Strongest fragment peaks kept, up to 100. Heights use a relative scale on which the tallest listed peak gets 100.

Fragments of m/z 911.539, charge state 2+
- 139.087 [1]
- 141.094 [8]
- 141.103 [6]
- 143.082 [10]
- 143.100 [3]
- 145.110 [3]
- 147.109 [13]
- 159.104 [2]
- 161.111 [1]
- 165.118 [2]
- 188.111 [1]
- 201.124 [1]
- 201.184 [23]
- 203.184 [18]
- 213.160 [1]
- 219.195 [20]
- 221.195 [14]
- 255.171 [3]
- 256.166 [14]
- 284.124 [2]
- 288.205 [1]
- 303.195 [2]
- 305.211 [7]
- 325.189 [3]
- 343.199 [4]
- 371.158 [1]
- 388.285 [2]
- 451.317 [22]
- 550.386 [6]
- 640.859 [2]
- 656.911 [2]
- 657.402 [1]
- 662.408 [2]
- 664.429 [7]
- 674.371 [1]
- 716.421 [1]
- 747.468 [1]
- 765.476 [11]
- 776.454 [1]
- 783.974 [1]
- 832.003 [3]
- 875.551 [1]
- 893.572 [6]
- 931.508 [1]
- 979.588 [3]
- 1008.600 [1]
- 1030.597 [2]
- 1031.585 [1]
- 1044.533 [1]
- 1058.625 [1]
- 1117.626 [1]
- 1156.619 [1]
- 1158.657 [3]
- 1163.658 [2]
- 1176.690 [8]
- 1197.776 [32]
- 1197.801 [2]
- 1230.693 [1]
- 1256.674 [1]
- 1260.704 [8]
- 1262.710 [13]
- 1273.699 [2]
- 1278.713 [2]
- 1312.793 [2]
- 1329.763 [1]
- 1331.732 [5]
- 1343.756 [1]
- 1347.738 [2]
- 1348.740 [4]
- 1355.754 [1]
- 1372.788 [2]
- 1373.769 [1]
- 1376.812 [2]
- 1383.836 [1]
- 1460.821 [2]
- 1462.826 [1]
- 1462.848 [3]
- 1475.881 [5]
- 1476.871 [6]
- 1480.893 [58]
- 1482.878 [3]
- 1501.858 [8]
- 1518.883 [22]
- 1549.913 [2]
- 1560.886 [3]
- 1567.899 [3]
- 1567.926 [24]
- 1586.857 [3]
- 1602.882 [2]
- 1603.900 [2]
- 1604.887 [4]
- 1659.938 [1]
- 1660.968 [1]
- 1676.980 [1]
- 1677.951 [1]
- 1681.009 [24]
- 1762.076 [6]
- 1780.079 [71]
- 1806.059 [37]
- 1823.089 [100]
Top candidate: [+42.0106]-VLSPADK[+304.2054]TNVK[+304.2054] 99%
Modified residues: acetylation on the N-terminus, an iTRAQ 8-plex tag on K7 and an iTRAQ 8-plex tag on K11
Chemical formula: C67[13C]14H140N20[15N]2O24
Cleavages seen: 10 of 10
Source protein: Hemoglobin subunit alpha (HBA1, P69905)
Protein positions: 2-12
Organism: Homo sapiens
Fragment annotation: [(255.171, "b2"), (284.124, "internal PAD"), (305.211, "whole tag"), (371.158, "internal SPAD"), (451.317, "y1"), (550.386, "y2"), (656.911, "y6^2"), (664.429, "y3"), (716.421, "internal PADK[+304.2054]"), (747.468, "y4-H2O"), (765.476, "y4"), (832.003, "y10-H2O^2"), (931.508, "internal PADK[+304.2054]TN"), (1158.657, "b8"), (1197.776, "y5"), (1312.793, "y6"), (1383.836, "y7"), (1480.893, "y8"), (1549.913, "y9-H2O"), (1567.926, "y9"), (1681.009, "y10")]

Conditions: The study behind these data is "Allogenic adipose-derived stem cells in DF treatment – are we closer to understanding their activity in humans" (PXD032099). This one is from Homo sapiens. Sample conditions: material: wound scraping; clinical group: neuropathic diabetic foot ulcer. Digest: trypsin. Spectra from Q Exactive. Multiply charged fragments may be listed at their singly charged m/z, since the data were charge-deconvoluted.